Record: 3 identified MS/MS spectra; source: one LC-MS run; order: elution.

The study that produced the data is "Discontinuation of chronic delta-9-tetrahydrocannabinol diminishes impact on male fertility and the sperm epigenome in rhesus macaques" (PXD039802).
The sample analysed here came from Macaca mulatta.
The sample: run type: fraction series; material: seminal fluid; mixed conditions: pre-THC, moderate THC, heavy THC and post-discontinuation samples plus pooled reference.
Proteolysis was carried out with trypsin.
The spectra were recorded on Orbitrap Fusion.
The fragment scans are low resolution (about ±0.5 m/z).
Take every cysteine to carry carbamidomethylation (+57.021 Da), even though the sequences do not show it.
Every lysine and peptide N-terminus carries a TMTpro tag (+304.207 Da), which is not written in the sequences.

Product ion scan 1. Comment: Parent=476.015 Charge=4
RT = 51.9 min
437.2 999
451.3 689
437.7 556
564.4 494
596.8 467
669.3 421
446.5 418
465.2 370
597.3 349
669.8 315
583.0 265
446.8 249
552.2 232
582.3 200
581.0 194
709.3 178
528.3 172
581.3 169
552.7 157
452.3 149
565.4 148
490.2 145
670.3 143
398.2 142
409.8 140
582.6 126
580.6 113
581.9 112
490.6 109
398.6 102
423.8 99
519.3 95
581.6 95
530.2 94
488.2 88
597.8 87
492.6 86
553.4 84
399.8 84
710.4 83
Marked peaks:
  437.2 a1
  451.3 y1
  452.3 y1+i
  465.2 b1
  488.2 b5²⁺
  528.3 y6²⁺
  552.2 b6²⁺
  564.4 y2
  565.4 y2+i
  596.8 y7²⁺
  669.3 b8²⁺
  709.3 b3
  710.4 b3+i
Peptide call: CPFHEQPHLK
Posterior probability: 99%
Elemental formula: C74[13C]14H135N19[15N]4O21S
Observed mass: 1900.031 Da
Order not fixed by the main ion series: P2-F3, P7-H8

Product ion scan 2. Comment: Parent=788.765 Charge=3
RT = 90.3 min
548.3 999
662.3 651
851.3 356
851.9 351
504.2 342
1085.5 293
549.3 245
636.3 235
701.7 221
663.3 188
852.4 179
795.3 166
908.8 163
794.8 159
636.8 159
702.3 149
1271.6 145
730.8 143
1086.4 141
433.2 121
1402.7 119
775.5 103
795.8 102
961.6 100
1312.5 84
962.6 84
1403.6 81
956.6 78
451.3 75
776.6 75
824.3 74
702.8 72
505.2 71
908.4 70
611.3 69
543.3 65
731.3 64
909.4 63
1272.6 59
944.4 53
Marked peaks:
  433.2 b1
  451.3 y1
  504.2 b2
  505.2 b2+i
  543.3 b8²⁺
  548.3 y2
  549.3 y2+i
  636.3 b9²⁺
  662.3 y3
  663.3 y3+i
  701.7 b10²⁺
  730.8 b11²⁺
  775.5 y4
  795.3 b12²⁺
  851.3 b13²⁺
  908.8 b14²⁺
  944.4 y6-NH3
  956.6 b7
  961.6 y6
  1085.5 b8
  1086.4 b8+i
  1271.6 b9
  1272.6 b9+i
  1402.7 b10
  1403.6 b10+i
Peptide call: QAPGQGLEWMGEINPK picked at isotope +1
Posterior probability: 98%
Elemental formula: C93[13C]14H169N23[15N]4O30S
Observed mass: 2363.273 Da (M+1 peak)
Order not fixed by the main ion series: P3-L7

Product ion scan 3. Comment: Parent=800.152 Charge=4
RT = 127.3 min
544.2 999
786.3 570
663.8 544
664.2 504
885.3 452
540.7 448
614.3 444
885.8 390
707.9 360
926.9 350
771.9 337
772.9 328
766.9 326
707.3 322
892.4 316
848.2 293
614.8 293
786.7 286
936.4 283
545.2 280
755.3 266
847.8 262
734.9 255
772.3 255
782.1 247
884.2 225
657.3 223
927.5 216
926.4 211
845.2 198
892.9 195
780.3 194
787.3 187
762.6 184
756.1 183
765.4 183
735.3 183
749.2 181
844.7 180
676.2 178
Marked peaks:
  544.2 y5
  545.2 y5+i
  657.3 y6
  765.4 b4
  786.3 y7
  845.2 b12²⁺
  885.3 y8
  892.4 y15²⁺
  926.4 b13²⁺
Peptide call: EIM(+15.99)ASEVFVSFQYPEFSVELPNTGR picked at isotope +1
Posterior probability: 90%
Elemental formula: C139[13C]7H219N31[15N]2O45S
Observed mass: 3196.579 Da (M+1 peak)
Order not fixed by the main ion series: E1-A4, S5-S10, F11-Q12, P14-S17, P21-R25